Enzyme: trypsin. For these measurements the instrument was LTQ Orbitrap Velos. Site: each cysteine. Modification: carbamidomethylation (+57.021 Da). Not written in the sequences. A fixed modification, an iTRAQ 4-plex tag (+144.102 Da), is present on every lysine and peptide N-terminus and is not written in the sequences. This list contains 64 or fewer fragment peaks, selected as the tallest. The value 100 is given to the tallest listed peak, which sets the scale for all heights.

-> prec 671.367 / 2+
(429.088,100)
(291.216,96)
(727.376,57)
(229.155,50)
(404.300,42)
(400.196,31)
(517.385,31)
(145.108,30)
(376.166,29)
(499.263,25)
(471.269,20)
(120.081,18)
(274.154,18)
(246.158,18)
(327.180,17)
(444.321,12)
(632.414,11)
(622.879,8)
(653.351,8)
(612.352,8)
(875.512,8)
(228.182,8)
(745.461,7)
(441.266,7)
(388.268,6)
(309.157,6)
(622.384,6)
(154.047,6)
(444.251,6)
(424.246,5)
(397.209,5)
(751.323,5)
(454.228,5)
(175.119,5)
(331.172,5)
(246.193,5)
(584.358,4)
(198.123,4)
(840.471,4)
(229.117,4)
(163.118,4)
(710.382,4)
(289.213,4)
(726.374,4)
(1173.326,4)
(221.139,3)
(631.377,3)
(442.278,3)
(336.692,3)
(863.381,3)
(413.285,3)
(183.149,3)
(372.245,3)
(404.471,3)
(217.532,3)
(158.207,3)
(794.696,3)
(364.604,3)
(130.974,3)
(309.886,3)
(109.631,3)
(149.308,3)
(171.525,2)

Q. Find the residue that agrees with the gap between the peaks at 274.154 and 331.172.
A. The gap equals 57.018 and corresponds to glycine (G), which has a residue mass of 57.021.

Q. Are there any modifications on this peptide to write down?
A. The answer is yes: phosphorylation on S3.

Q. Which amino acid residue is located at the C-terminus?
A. K = lysine.

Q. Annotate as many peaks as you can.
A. 291.216 is y1, 404.300 is y2, 517.385 is y3, 632.414 is y4, 274.154 is b1, 331.172 is b2, 400.196 is b3-H3PO4, 499.263 is b4-H3PO4, 612.352 is b5-H3PO4, 727.376 is b6-H3PO4, 840.471 is b7-H3PO4, 246.158 is a1, 622.384 is precursor-H3PO4²⁺, 229.117 is internal LD

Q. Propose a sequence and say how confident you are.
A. EGS[+79.9663]VLDILK
Posterior probability: 99%
Next best: none close

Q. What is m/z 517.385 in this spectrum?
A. For m/z 517.385, the assignment is y3: the last 3 residues (ILK), charge 1+.

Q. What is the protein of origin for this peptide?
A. Nuclear pore complex protein Nup153 (NUP153, P49790), residues 605 to 613.